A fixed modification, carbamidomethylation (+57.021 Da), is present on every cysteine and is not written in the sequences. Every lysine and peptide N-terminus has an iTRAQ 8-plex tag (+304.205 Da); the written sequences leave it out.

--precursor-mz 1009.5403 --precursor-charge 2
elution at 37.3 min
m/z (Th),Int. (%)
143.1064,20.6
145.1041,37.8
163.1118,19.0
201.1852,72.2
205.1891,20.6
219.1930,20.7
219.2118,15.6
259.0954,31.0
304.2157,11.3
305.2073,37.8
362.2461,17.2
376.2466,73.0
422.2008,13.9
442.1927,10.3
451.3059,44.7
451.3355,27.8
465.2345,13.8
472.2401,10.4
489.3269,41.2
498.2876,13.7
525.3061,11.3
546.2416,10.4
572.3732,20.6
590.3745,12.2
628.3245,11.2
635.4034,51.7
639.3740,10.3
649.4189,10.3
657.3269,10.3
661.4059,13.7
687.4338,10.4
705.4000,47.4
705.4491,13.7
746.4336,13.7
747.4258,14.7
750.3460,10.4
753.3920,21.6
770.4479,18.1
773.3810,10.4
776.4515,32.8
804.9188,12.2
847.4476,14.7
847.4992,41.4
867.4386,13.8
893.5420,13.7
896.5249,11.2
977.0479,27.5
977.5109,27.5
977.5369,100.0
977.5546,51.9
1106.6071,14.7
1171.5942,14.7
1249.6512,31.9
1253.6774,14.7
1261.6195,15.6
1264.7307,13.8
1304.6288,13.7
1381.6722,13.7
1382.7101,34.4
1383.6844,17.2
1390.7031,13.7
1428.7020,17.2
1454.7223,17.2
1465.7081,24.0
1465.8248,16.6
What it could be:
  AITDAAM[Oxidation]MAEELK [50%]
  AITDAAMM[Oxidation]AEELK [45%]
These differ only in where the modification sits.
Neutral mass: 2017.066 Da
Fragment matches (first sequence):
376.2466: b1+
489.3269: b2+
572.3732: b3-H2O+
590.3745: b3+
657.3269: y9++
705.4000: b4+
776.4515: b5+
847.4992: b6+
893.5420: y5+
977.5369: prec-CH4SO++
1171.5942: y7+
1428.7020: y10+

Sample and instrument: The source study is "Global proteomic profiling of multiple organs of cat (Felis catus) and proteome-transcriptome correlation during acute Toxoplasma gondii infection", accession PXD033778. Sampled organism(s): Felis catus. Conditions of this sample: time: 7 days post-infection. Proteins were subjected to digestion with trypsin. Data acquired on TripleTOF 5600.